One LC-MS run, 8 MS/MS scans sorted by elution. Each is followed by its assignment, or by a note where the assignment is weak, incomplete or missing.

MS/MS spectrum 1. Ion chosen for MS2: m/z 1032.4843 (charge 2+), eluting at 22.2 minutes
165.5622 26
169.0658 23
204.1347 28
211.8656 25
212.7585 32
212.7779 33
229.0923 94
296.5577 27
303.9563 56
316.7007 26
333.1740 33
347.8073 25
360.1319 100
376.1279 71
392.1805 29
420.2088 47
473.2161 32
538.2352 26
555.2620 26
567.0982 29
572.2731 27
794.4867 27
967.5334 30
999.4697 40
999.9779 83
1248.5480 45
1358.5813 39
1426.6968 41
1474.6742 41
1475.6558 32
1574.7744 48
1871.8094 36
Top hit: NNM[Oxidation]IVVQGDKHQMMSEGK as its M+2 isotope, 75%; alternatively NNMIVVQGDKHQM[Oxidation]MSEGK as its M+2 isotope, 10%; alternatively another sequence or form, 15%
The fragments leave the site open.
Organism: Mus musculus
Observed mass: 2062.954 Da (M+2 peak)
Annotation under the best match:
mz,ion
229.09,b2
376.13,b3
420.21,y4
1474.67,y13
1358.58,y12-NH3
333.17,y3
204.13,y2

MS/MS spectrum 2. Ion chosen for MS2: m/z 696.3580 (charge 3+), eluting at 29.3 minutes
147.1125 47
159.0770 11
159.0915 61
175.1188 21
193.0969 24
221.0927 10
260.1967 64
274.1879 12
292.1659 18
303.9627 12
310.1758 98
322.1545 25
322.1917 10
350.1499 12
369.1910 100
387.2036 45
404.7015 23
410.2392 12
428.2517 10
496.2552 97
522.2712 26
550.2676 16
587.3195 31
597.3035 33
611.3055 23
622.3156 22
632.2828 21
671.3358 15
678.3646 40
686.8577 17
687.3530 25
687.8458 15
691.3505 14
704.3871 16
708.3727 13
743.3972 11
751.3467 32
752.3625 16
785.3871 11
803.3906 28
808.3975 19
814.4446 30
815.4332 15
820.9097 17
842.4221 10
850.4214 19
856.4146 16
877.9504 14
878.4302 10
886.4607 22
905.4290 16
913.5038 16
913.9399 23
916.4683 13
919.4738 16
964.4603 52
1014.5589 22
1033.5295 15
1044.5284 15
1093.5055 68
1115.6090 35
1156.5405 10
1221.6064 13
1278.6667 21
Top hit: DAKENLHYTTVADRPDIK as its M+1 isotope, 99%
Mods: none
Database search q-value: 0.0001
Observed mass: 2086.052 Da (M+1 peak)
Annotation:
mz,ion
369.19,int. DRP
260.20,y2
147.11,y1
1115.61,y10
814.44,y7
913.94,b16²⁺
404.70,b7²⁺
886.46,y15²⁺
1014.56,y9
1278.67,y11
808.40,b7
905.43,b16-NH3²⁺
913.50,y8
856.41,b15²⁺
671.34,b6
877.95,y15-NH3²⁺
708.37,y12²⁺
159.08,a2
743.40,y6
1156.54,b10-NH3

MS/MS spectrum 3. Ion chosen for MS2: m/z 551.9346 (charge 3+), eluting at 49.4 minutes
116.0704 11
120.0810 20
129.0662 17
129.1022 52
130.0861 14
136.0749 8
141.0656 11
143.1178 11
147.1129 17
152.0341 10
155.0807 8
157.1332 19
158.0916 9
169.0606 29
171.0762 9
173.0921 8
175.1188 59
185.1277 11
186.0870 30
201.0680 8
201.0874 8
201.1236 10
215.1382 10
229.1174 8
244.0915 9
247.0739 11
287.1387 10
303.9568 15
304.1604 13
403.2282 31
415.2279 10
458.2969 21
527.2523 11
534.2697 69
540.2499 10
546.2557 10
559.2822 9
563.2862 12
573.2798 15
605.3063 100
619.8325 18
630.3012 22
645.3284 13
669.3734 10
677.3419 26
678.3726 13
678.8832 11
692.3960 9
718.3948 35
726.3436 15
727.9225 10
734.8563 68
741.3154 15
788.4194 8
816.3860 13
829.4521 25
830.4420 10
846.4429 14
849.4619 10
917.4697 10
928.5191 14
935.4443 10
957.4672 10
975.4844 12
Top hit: GQDDLKEQLAMVER and a sodium ion in place of a proton (+21.982 Da), position not fixed by the fragments, 90%
Organism: Mus musculus
Observed mass: 1652.782 Da
Annotation:
mz,ion
605.31,y5
534.27,y4
734.86,y12²⁺
175.12,y1
718.39,y6
403.23,y3
186.09,b2
169.06,b2-NH3
677.34,y11²⁺
157.13,int. LA-CO
619.83,y10²⁺
726.34,y12-NH3²⁺
846.44,y7
304.16,y2
563.29,y9²⁺
185.13,int. LA
201.12,int. DL-CO
546.26,parent-NH3³⁺
158.09,a2
244.09,int. QD
229.12,int. DL

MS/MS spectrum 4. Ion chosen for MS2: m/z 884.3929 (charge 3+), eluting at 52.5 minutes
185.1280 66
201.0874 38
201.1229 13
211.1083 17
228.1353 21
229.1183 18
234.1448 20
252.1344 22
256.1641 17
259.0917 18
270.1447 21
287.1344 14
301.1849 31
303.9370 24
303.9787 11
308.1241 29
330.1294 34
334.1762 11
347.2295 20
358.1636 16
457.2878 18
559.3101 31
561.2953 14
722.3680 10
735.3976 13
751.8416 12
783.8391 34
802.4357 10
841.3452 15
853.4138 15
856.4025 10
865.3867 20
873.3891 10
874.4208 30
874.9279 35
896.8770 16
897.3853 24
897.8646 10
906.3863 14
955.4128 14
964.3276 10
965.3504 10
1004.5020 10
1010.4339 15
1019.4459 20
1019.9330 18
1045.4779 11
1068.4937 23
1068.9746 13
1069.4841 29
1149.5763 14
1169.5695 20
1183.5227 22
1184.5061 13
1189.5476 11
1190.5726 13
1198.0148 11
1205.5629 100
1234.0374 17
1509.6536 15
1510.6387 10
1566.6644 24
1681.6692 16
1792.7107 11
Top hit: ALAEEVEVQDGPNDDGEM[Oxidation]FMRPGK as its M+1 isotope, 80%; alternatively ALAEEVEVQ[Deamidated]DGPNDDGEM[Oxidation]FMRPGK, 10%
Either deamidation, or the instrument picked a heavier isotope.
Organism: Mus musculus
Observed mass: 2650.157 Da (M+1 peak)
Annotation under the best match:
mz,ion
185.13,b2
783.84,y14²⁺
330.13,int. AEE
301.18,y3
1069.48,y19²⁺ M+1
897.39,y16-NH3²⁺ M+1
1566.66,y14
1068.49,y9
1183.52,y10
1019.45,y18²⁺
457.29,y4
256.16,b3
358.16,int. EEV
1681.67,y15
896.88,y16-NH3²⁺
1509.65,y13
841.35,y15²⁺
1010.43,y18-H2O²⁺
1068.97,y19²⁺
735.40,y6
751.84,y14-CH4SO²⁺
1792.71,y16-NH3
1198.01,y21²⁺
1004.50,y9-CH4SO

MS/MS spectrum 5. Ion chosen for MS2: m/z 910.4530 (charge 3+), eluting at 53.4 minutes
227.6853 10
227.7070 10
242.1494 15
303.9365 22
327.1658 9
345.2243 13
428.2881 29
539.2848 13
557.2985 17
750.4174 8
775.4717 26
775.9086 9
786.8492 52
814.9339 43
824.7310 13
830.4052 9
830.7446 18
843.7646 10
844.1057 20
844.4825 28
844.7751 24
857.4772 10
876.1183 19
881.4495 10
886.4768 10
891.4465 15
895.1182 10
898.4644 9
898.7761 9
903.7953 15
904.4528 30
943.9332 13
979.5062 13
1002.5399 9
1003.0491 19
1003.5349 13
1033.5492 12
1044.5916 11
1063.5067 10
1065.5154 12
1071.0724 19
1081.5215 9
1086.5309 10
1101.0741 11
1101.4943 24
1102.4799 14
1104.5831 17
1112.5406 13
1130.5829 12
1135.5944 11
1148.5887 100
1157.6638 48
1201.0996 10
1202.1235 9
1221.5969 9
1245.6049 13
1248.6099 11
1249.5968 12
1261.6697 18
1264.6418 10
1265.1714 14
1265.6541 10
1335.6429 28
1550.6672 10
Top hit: IQHELEEAEERADIAESQVNKLR + a sodium ion in place of a proton (+21.982 Da) (site open), 20%; alternatively LQHELEEAEERADIAESQVNKLR with a sodium ion in place of a proton (+21.982 Da); the site is not settled, 20%; alternatively another sequence or form, 60%
The sequence fits with Ile and with Leu.
Observed mass: 2728.337 Da
Annotation under the best match:
mz,ion
786.85,b13²⁺
1157.66,y10
814.93,y14²⁺
904.45,parent-H2O³⁺
1101.49,b9
242.15,b2
979.51,y17²⁺
1044.59,y9
1221.60,b21²⁺
750.42,y13²⁺

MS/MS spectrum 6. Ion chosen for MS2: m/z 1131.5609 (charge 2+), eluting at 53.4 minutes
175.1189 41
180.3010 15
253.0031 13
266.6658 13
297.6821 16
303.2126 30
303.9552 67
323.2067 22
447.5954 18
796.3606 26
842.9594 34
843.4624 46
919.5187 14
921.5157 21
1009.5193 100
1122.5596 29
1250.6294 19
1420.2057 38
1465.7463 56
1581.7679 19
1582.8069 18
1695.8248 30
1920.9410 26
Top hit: WGPPKDDGGSEITNYVLEKR as its M+1 isotope, 90%
Mods: none
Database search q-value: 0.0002
Organism: Mus musculus
Observed mass: 2261.107 Da (M+1 peak)
Annotation:
mz,ion
1009.52,y18²⁺
1465.75,y13
175.12,y1
303.21,y2
1695.82,y15
1122.56,parent-NH3²⁺
1920.94,y17
796.36,b7
323.21,int. PPK
921.52,y7

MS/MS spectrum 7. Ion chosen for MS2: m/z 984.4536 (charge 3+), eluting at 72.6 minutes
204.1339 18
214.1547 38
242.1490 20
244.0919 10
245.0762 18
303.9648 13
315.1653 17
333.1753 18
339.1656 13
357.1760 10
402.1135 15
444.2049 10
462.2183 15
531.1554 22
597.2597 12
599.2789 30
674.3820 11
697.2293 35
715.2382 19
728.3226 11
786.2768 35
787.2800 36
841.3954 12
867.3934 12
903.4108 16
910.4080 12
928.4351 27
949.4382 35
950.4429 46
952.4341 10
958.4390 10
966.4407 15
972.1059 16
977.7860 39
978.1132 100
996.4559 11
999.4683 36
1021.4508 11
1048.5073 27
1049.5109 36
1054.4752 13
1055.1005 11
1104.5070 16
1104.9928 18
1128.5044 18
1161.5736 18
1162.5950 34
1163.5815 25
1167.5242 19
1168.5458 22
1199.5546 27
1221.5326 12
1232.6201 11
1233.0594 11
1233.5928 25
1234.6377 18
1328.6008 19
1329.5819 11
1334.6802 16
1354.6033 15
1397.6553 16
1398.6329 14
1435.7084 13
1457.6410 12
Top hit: QIDQEKSELQASLEEAEASLEHEEGK, carrying an aluminium ion in place of three protons (+23.958 Da) at an undetermined site, 90%
Organism: Mus musculus
Observed mass: 2950.339 Da
Annotation:
mz,ion
214.15,a2
999.47,y9
599.28,y5
1199.55,y11
928.44,y8
242.15,b2
1328.60,y12
204.13,y2
1128.50,y10
333.18,y3
315.17,y3-H2O
903.41,b16-H2O²⁺
462.22,y4
339.17,b3-H2O
1457.64,y13
841.40,y7
728.32,y6
444.20,y4-H2O
357.18,b3

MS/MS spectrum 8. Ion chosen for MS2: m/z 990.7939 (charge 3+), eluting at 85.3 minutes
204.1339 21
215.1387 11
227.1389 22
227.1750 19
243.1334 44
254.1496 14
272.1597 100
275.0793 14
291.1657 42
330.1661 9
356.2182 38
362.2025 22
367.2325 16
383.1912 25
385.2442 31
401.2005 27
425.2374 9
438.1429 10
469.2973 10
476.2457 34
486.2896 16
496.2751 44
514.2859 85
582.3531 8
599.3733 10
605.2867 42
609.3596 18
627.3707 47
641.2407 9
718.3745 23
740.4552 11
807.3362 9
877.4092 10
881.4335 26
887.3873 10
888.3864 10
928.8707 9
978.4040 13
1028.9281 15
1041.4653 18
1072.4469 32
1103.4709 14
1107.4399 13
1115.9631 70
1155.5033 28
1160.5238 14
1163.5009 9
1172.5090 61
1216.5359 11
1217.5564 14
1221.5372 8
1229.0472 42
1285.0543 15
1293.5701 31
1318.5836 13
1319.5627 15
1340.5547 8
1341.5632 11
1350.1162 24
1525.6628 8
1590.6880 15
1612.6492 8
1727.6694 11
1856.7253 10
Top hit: SAILEILSSTVEDSGQYNC[Carbamidomethyl]YIENASGK, carrying a sodium ion in place of a proton (+21.982 Da) at an undetermined site, 90%
Organism: Mus musculus
Observed mass: 2969.360 Da
Annotation:
mz,ion
272.16,b3
514.29,b5
1115.96,y20²⁺
1172.51,y21²⁺
627.37,b6
496.28,b5-H2O
243.13,int. LE
1229.05,y22²⁺
605.29,y6
291.17,y3
356.22,int. ILE
476.25,y5
1072.45,y19²⁺
385.24,b4
1293.57,y23²⁺
1155.50,y10
881.43,y8
1350.12,y24²⁺
718.37,y7
362.20,y4
204.13,y2
227.18,int. IL
1041.47,y9
609.36,b6-H2O
367.23,b4-H2O
486.29,a5
1285.05,y23-NH3²⁺
1590.69,y14
1028.93,y18²⁺
275.08,int. NC[Carbamidomethyl]
254.15,b3-H2O
1318.58,y11
1107.44,y20-NH3²⁺
978.40,y17²⁺
215.14,int. LE-CO
740.46,b7
438.14,int. YNC[Carbamidomethyl]
1856.73,y16
599.37,a6
928.87,y16²⁺
1163.50,y21-H2O²⁺
330.17,int. TVE

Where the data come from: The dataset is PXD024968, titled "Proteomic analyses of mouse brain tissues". The analysed material came from Mus musculus. The study examines brain proteome changes in a creatine transporter (Slc6a8) knockout mouse model of creatine transporter deficiency and the effect of intranasal dodecyl creatine ester treatment. Label-free proteomics was done on cortex, hippocampus, cerebellum, brain stem and muscle from wild-type, vehicle-treated knockout and treated knockout mice (8 per group). This run set holds vehicle-treated knockout and wild-type mice. The digesting enzyme was trypsin. Which instrument and fragmentation? Q Exactive HF and HCD.